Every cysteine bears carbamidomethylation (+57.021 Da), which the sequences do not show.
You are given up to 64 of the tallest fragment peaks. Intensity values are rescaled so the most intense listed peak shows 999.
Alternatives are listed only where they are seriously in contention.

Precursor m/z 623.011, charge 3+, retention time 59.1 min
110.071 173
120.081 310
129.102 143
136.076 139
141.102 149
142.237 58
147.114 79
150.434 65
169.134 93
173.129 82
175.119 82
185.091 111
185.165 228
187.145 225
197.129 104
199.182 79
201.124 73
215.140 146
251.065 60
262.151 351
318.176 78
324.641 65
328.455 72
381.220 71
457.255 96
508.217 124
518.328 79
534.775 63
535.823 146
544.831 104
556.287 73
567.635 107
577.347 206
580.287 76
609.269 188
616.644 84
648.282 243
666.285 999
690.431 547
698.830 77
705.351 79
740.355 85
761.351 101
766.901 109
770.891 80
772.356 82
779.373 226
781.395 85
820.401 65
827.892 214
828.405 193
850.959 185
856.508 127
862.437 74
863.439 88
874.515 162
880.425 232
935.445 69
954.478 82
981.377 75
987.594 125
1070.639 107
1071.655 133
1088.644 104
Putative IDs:
1. VLNHLLPSLTLGTMDSR: 99%
Modified residues: none
Share of listed intensity explained: 60%
Backbone bonds with an ion: 10 of 16
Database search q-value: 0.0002
From protein: Monoglyceride lipase (mgll, A0A2U9BYP7)
Protein positions: 205-221
Organism: Scophthalmus maximus
Neutral mass: 1866.011 Da
Order not shown by the fragments: V1-L5, P7-S8, M14-D15
Ion assignments: y6 = 666.285, b6 = 690.431, y2 = 262.151, y6-H2O = 648.282, y8 = 880.425, a2 = 185.165, y7 = 779.373, int LT-CO = 187.145, b5 = 577.347, y5 = 609.269, Imm-H = 110.071, b8 = 874.515, b10-H2O²⁺ = 535.823, int LT = 215.140, b8-H2O = 856.508, b9 = 987.594, y4 = 508.217, int PS = 185.091, b10-H2O = 1070.639, int LT-H2O = 197.129, b10²⁺ = 544.831, b10 = 1088.644, y7-H2O = 761.351, y1 = 175.119, int SL-CO = 173.129, y11-H2O²⁺ = 580.287, int SL = 201.124, y6-H2O²⁺ = 324.641

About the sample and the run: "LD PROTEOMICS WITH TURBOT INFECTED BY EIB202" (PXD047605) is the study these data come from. In terms of species, the sample is from Scophthalmus maximus. The protein sample was treated with trypsin for digestion. MS instrument: Q Exactive HF | fragmentation: HCD.